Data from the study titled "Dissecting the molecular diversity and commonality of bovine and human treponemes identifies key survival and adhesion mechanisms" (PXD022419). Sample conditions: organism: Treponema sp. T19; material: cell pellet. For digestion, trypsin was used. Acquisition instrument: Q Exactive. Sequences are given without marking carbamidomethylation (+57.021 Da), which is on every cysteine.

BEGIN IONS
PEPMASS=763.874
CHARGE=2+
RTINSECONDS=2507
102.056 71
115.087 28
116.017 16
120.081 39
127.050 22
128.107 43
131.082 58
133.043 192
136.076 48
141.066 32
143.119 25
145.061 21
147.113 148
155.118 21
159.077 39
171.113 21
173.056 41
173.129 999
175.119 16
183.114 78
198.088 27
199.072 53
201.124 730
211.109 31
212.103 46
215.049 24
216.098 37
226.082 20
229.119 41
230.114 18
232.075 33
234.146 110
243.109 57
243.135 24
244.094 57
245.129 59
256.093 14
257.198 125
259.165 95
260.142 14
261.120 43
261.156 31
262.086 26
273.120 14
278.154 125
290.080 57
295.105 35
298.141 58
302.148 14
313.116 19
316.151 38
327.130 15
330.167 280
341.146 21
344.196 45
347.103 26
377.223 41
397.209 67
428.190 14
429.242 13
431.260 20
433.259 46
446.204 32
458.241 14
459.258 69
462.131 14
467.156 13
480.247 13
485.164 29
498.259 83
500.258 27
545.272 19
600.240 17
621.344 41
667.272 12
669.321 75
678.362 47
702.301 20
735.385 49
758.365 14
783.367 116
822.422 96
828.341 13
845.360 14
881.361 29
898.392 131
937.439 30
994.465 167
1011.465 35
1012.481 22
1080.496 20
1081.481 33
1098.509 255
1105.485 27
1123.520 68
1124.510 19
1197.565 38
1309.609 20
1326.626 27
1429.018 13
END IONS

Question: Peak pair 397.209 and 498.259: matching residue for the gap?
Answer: A difference of 101.050 is observed; it matches threonine (T), residue mass 101.048.

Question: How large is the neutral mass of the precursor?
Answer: Subtract 1.00728 from the m/z and multiply the result by 2: 1525.733 Da.

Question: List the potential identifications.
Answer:
1) SIEVSLDNGNTYSK [0.99]

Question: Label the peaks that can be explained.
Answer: y1 (147.113); y2 (234.146); y3 (397.209); y4 (498.259); y6 (669.321); y7 (783.367); y8 (898.392); y10 (1098.509); y12 (1326.626); b2 (201.124); b3 (330.167); y4-18 (480.247); y8-17 (881.361); y10-18 (1080.496); y10-17 (1081.481); b2-18 (183.114); a2 (173.129); int NT-18 (198.088); int EV-18 (211.109); int NT (216.098); int EV (229.119); int IE (243.135); int GNT (273.120); int EVS-18 (298.141); int EVS (316.151); imm(E) (102.056); imm(Y) (136.076)

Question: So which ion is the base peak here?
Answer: The ion observed at m/z 173.129 is a2. It represents the first 2 residues (SI), charge 1+, minus CO.

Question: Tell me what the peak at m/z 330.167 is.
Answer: Assignment for m/z 330.167: b3, i.e. the first 3 residues (SIE), charge 1+.

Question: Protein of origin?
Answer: Ig-like domain-containing protein (HMPREF9195_00750, A0AA87TFF9, Treponema medium), residues 740 to 753.

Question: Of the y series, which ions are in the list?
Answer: y1, y2, y3, y4, y6, y7, y8, y10 and y12.